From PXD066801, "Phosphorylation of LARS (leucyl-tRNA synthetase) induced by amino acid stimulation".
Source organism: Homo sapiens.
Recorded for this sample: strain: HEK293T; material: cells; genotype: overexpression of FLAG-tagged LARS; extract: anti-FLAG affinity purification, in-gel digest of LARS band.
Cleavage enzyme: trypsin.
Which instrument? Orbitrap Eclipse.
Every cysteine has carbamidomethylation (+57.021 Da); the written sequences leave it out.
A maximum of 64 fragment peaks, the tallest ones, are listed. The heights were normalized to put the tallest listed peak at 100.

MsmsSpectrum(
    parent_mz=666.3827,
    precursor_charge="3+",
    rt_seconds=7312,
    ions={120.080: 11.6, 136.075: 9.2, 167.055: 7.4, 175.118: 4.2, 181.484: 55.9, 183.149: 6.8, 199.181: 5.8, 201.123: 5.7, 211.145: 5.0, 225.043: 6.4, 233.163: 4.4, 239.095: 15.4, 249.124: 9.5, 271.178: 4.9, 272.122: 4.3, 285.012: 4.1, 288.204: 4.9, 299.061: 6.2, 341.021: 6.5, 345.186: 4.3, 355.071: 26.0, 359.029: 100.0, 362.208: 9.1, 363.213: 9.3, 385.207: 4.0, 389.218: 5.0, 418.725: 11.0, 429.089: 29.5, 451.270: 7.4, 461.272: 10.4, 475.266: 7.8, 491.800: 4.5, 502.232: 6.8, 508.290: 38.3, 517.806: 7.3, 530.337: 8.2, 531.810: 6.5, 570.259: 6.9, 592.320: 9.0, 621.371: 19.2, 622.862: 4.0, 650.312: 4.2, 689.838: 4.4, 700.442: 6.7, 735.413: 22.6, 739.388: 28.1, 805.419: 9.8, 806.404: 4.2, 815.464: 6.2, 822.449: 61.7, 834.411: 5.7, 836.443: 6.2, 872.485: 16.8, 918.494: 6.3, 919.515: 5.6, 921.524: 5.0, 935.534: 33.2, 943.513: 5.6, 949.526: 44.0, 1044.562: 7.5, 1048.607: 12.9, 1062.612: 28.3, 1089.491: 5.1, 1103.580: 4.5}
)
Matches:
1. LQNHVFPLLLSNLGYLR 0.99
Elemental formula: C94H149N25O23; Calculated monoisotopic mass: 1996.1258 Da; Precursor mass error: +0.2 ppm; Protein: Importin-8 (IPO8, O15397); Position in protein: 458-474; Organism: Homo sapiens; Precursor neutral mass: 1996.126 Da; Order not shown by the fragments: L1-V5
What each peak is: y7 = 822.449 | b8 = 949.526 | y4 = 508.290 | y8 = 935.534 | b9 = 1062.612 | b6 = 739.388 | y6 = 735.413 | y5 = 621.371 | y9 = 1048.607 | Imm-F = 120.080 | b7^2+ = 418.725 | y7-NH3 = 805.419 | Imm-Y = 136.075 | b5 = 592.320 | b8^2+ = 475.266 | y3 = 451.270 | internal PL-CO = 183.149 | b9^2+ = 531.810 | y8-NH3 = 918.494 | b7 = 836.443 | internal LS = 201.123 | internal PL = 211.145 | y2-NH3 = 271.178 | y2 = 288.204 | y1 = 175.118 | b11-H2O^2+ = 622.862